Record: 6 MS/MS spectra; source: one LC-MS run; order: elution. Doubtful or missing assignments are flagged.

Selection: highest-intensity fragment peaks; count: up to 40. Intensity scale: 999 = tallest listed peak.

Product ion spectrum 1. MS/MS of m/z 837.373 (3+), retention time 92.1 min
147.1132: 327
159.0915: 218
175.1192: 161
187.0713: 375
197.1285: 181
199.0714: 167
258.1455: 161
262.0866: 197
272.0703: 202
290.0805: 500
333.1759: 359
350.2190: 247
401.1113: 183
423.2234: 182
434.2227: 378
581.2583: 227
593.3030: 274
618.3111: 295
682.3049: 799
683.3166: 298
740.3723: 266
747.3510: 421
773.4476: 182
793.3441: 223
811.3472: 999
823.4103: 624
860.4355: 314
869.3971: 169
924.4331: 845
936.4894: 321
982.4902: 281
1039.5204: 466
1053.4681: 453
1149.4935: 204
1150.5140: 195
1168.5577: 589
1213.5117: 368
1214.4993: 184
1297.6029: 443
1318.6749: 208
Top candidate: VIHNEFT[Formyl]LGEEC[Carbamidomethyl]ELETM[Oxidation]TGEK
Confidence: low
Observed mass: 2509.097 Da
Assigned peaks:
y1 147.11
int. GE 187.07
y2-18 258.15
int. EC[Carbamidomethyl]-28 262.09
int. EC[Carbamidomethyl]-18 272.07
int. EC[Carbamidomethyl] 290.08
y3 333.18
b3 350.22
y4 434.22
y5 581.26
b5 593.30
y6-64 618.31
y6 682.30
b6 740.37
y7-64 747.35
y7-18 793.34
y7 811.35
y8-64 860.44
y8 924.43
b8 982.49
b9 1039.52
y9 1053.47
b10 1168.56
y10 1213.51
b11 1297.60

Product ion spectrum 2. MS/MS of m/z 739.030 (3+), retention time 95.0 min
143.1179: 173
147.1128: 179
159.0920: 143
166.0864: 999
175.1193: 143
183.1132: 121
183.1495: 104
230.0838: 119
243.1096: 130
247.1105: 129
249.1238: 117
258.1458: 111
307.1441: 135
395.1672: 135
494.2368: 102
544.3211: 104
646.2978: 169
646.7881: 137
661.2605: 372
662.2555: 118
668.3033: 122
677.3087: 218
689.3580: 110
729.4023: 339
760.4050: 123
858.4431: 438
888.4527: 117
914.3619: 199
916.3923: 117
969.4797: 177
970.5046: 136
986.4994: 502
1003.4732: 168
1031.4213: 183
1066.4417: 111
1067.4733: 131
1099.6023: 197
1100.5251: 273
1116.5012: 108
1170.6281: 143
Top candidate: [Carbamidomethyl]-ISDQC[Carbamidomethyl]PSSLAIQENANALAR
Confidence: very low
Observed mass: 2214.068 Da
Assigned peaks:
a1 143.12
y1 175.12
b2 258.15
y5 544.32
b5 661.26
y7 729.40
y8 858.44
b8-18 914.36
y9-17 969.48
y9 986.50
b10 1116.50
y11 1170.63

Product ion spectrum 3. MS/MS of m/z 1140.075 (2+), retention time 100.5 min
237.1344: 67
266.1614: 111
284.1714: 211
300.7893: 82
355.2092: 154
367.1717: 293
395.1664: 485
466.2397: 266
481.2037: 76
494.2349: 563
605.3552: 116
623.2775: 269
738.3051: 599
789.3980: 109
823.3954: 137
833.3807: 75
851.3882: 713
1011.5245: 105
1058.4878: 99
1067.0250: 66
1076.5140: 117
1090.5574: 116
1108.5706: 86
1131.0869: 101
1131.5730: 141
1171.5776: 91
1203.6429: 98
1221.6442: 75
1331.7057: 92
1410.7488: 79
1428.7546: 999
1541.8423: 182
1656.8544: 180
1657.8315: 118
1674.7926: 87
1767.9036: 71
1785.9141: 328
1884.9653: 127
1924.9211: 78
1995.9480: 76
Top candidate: unidentified
Observed mass: 2278.135 Da

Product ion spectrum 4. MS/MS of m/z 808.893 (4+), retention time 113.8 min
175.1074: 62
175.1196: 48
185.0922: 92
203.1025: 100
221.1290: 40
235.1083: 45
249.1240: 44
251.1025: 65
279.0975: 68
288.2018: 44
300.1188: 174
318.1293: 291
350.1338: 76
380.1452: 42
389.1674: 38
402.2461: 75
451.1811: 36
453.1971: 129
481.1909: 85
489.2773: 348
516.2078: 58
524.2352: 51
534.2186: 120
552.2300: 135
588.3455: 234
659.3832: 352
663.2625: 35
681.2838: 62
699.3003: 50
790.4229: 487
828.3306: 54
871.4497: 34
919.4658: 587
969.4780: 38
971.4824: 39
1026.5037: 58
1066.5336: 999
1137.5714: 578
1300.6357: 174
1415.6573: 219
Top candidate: unassigned
Observed mass: 3231.543 Da

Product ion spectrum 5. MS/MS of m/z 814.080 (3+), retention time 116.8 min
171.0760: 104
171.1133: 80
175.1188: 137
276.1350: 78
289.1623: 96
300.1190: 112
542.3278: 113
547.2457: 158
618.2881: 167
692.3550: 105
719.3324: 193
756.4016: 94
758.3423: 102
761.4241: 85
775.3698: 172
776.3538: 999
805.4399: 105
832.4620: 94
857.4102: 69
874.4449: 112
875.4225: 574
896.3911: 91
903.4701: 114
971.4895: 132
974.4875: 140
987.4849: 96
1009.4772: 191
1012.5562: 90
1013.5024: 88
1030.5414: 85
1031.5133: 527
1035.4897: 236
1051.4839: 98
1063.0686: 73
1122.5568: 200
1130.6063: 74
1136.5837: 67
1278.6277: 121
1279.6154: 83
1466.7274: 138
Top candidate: STEPC[Carbamidomethyl]AHLLISSIGVVGTAEQ[Deamidated]NR
Confidence: medium
Close rivals: STEPC[Carbamidomethyl]AHLLISSIGVVGTAEQN[Deamidated]R, very low
Observed mass: 2439.218 Da
Assigned peaks for the leading candidate:
b2-18 171.08
int. IG 171.11
y1 175.12
y2 289.16
b3-18 300.12
y4 547.25
y5 618.29
int. PC[Carbamidomethyl]AHLL 692.36
y6 719.33
y7-18 758.34
y7 776.35
y8-18 857.41
y8 875.42
b8 896.39
y9 974.49
b9 1009.48
y10-18 1013.50
y10 1031.51
b10 1122.56
b12-18 1278.63
b14 1466.73

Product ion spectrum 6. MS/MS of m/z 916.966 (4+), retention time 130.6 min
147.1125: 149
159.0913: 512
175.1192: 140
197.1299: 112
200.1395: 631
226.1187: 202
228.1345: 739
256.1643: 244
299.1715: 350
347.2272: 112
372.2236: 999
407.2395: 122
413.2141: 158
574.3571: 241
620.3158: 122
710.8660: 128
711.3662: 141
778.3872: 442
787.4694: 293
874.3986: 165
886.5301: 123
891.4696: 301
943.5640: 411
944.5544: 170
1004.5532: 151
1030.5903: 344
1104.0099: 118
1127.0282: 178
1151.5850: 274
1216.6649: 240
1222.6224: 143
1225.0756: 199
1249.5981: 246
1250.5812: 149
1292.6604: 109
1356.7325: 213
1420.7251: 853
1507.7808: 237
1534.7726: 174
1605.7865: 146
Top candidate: LGVHPLSC[Carbamidomethyl]HGWVLGEHGDS[Formyl]SVPVWSGVNVAGVSLK
Confidence: very low
Close rivals: LGVHPLSC[Carbamidomethyl]HGWVLGEHGDSS[Formyl]VPVWSGVNVAGVSLK, very low; LGVHPLS[Formyl]C[Carbamidomethyl]HGWVLGEHGDSSVPVWSGVNVAGVSLK, very low
Observed mass: 3663.835 Da
Assigned peaks for the leading candidate:
y1 147.11
immonium W 159.09
int. VAG 228.13
y3 347.23
b4 407.24
y6 574.36
y8 787.47
y9 886.53
y10 943.56
y11 1030.59
b21(2+) 1127.03
y12 1216.66
b23(2+) 1225.08

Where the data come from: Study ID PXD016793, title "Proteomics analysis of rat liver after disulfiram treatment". Sample: Rattus norvegicus. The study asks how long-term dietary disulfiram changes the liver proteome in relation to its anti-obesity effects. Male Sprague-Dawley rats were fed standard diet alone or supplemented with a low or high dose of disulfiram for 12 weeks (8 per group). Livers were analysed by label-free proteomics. The sample: strain: Sprague-Dawley; material: liver; treatment: disulfiram; dose: 100 mg/kg body weight; medium: standard diet; time: 12 weeks. Digest: trypsin. The spectra come from Q Exactive, and fragmentation was by HCD.